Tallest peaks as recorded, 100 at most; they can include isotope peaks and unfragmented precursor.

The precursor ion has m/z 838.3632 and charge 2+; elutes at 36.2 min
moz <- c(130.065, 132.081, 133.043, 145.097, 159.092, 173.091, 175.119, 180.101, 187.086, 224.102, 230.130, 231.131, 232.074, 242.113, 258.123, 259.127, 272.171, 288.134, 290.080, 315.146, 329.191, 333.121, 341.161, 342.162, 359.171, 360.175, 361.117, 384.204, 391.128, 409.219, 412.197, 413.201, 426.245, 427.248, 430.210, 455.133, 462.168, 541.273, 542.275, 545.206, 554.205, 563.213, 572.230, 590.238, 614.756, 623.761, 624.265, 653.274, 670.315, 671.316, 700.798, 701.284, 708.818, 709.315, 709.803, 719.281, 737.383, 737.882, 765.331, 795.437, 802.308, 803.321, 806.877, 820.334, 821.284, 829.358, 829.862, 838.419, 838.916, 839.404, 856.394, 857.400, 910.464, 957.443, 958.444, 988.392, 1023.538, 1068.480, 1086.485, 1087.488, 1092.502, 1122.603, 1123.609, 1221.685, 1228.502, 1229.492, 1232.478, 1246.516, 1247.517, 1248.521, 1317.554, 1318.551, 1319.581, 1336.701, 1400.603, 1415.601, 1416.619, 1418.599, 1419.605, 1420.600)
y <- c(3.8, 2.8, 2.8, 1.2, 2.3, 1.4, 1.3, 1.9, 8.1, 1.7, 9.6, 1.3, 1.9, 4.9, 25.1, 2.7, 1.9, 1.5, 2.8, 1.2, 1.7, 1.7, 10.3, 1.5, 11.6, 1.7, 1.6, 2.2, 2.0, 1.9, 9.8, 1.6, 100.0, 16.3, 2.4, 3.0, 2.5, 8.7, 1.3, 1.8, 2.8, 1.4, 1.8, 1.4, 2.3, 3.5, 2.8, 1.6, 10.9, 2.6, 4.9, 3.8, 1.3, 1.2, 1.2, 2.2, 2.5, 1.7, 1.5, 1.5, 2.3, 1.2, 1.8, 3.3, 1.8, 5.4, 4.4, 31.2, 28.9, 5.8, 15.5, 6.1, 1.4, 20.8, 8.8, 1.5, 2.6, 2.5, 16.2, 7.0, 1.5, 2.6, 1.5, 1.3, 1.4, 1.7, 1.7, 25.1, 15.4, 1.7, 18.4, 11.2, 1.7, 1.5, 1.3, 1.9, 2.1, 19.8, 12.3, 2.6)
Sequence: AWTAC[Carbamidomethyl]ETWEDPGPR
Confidence: very high
Elemental formula: C73H102N20O24S
Precursor neutral mass: 1674.712 Da
Interpreted peaks:
ion	m/z
C(cam) immonium	133.043
internal TA-28	145.097
W immonium	159.092
internal TA	173.091
y1	175.119
a2	230.130
a2 M+1	231.131
internal AC[Carbamidomethyl]	232.074
b2	258.123
b2 M+1	259.127
y2	272.171
internal WT	288.134
internal C[Carbamidomethyl]E	290.080
y3	329.191
internal TAC[Carbamidomethyl]	333.121
b3-18	341.161
b3-18 M+1	342.162
b3	359.171
b3 M+1	360.175
internal AC[Carbamidomethyl]E	361.117
internal C[Carbamidomethyl]ET	391.128
y4-17	409.219
b4-18	412.197
b4-18 M+1	413.201
y4	426.245
y4 M+1	427.248
b4	430.210
internal TAC[Carbamidomethyl]E	462.168
y5	541.273
y5 M+1	542.275
b5-18	572.230
b5	590.238
y10-18^2+	614.756
y10^2+	623.761
y10^2+ M+1	624.265
y6	670.315
y6 M+1	671.316
y12-18^2+	700.798
y12^2+	709.803
b6	719.281
b7	820.334
parent-18^2+	829.358
parent-18^2+ M+1	829.862
y7	856.394
y7 M+1	857.400
y8	957.443
y8 M+1	958.444
b8-18	988.392
y9-18	1068.480
y9	1086.485
y9 M+1	1087.488
y10-18	1228.502
y10-17	1229.492
b10-18	1232.478
y10	1246.516
y10 M+1	1247.517
y10 M+2	1248.521
y11	1317.554
y11 M+1	1318.551
y12	1418.599
y12 M+1	1419.605
y12 M+2	1420.600

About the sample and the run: Sample conditions: run type: standard. Peptides were fragmented with HCD. The peptides are synthetic standards.